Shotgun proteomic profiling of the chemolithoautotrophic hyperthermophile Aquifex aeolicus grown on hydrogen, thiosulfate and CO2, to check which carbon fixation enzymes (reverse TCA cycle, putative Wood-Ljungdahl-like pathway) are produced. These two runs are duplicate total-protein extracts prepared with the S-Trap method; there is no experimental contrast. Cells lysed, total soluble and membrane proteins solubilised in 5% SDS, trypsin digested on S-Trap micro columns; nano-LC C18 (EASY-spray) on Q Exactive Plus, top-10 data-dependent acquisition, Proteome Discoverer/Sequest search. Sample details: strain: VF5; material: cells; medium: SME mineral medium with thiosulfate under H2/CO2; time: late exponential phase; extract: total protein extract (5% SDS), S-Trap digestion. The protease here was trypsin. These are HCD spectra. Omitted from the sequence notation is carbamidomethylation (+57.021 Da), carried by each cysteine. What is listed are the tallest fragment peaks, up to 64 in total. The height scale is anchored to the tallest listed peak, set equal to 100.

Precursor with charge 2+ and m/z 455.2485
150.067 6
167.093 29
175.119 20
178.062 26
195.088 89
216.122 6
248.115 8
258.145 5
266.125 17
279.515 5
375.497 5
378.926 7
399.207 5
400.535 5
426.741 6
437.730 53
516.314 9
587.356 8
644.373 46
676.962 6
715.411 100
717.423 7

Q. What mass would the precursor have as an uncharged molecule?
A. The value is 908.482 Da, the product of (m/z − 1.00728) and 2.

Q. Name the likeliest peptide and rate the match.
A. GHAGAIVER, very strong, 99%

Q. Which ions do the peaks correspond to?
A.
175.119 y(1)
516.314 y(4)
587.356 y(5)
644.373 y(6)
715.411 y(7)
426.741 y(8) 2+
195.088 b(2)
266.125 b(3)
248.115 b(3)-H2O
167.093 a(2)

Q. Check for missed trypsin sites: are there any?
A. No missed cleavages.

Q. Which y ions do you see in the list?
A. y1, y4, y5, y6, y7 and y8.

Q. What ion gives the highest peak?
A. The signal at m/z 715.411 is annotated y(7): the last 7 residues (AGAIVER), charge 1+.